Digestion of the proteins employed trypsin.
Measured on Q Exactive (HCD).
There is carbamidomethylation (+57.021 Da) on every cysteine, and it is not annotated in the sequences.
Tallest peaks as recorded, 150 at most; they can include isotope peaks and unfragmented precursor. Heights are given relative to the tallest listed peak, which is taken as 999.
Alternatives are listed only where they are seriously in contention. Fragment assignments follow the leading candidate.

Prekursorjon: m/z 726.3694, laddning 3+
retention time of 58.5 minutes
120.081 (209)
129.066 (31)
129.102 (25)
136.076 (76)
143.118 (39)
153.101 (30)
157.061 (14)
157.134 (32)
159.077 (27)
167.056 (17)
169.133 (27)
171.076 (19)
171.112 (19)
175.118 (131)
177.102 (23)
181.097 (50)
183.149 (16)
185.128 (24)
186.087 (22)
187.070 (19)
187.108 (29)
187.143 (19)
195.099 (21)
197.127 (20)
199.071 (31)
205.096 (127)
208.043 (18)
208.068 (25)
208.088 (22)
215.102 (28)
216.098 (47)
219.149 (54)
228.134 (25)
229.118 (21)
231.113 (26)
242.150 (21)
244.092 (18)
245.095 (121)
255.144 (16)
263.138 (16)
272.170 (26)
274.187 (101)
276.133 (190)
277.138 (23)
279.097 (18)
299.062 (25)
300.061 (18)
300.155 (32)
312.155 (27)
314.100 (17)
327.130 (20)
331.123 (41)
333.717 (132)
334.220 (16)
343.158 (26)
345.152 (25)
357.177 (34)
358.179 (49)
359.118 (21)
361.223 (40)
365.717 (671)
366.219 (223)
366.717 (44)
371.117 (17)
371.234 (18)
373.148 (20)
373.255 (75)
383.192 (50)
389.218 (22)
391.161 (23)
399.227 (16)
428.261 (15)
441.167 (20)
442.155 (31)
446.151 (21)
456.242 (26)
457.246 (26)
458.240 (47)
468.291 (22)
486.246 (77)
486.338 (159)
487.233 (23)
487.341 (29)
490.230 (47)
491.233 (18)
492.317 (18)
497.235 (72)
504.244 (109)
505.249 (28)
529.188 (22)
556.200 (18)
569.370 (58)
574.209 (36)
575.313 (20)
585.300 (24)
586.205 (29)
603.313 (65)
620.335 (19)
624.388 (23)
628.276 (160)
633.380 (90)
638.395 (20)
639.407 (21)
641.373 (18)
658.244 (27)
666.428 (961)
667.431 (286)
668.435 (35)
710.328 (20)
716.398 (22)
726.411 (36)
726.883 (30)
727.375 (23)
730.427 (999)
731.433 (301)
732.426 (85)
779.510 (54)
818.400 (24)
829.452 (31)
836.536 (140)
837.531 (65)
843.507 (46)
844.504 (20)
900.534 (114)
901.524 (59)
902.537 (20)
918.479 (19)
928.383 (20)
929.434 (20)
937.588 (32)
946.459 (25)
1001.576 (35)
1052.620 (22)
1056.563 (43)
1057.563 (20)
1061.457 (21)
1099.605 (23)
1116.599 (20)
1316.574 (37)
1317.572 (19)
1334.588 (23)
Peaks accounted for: 120.081 F immonium, 129.066 internal-GA, 143.118 internal-GL-CO, 157.134 internal-AL-CO, 159.077 internal-TG, 171.112 internal-GL, 175.118 y1, 177.102 a2, 185.128 internal-AL, 187.070 internal-AD, 187.108 internal-DV-CO, 205.096 b2, 215.102 internal-DV, 216.098 internal-QS, 228.134 internal-VQ, 229.118 internal-LD, 242.150 internal-GAL, 244.092 internal-GAD, 245.095 internal-PM[+15.9949], 274.187 y2, 276.133 b3, 277.138 b3+i, 300.155 internal-ALD, 331.123 internal-SGAD, 333.717 y6-CH4SO²⁺, 334.220 y6-CH4SO²⁺+i, 343.158 internal-DVQ, 357.177 internal-GALD, 358.179 internal-LPM[+15.9949], 359.118 internal-GADD, 361.223 a4, 365.717 y6²⁺, 366.219 y6²⁺+i, 366.717 y6²⁺+2i, 373.255 y3, 389.218 b4, 456.242 internal-LDVQ, 457.246 internal-PM[+15.9949]LV, 486.338 y4, 487.341 y4+i, 504.244 b5, 505.249 b5+i, 575.313 a6, 585.300 b6-H2O, 603.313 b6, 633.380 y5, 666.428 y6-CH4SO, 667.431 y6-CH4SO+i, 668.435 y6-CH4SO+2i, 730.427 y6, 731.433 y6+i, 779.510 y7-CH4SO, 818.400 b8, 836.536 y8-CH4SO, 843.507 y7, 844.504 y7+i, 900.534 y8, 929.434 b10-NH3, 946.459 b10, 1001.576 y9, 1116.599 y10, 1316.574 b14-H2O, 1317.572 b14-H2O+i, 1334.588 b14
Sequence: FGALDVQSGADDTGLPM[+15.9949]LVVR
Estimated probability: 0.99
Next best: nothing close
Molecular formula: C94H153N25O32S; Monoisotopic mass: 2176.0834 Da; Precursor error: +1.4 ppm; Matched intensity: 73%; Backbone bonds with an ion: 17 of 20; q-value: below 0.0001; Neutral mass: 2176.086 Da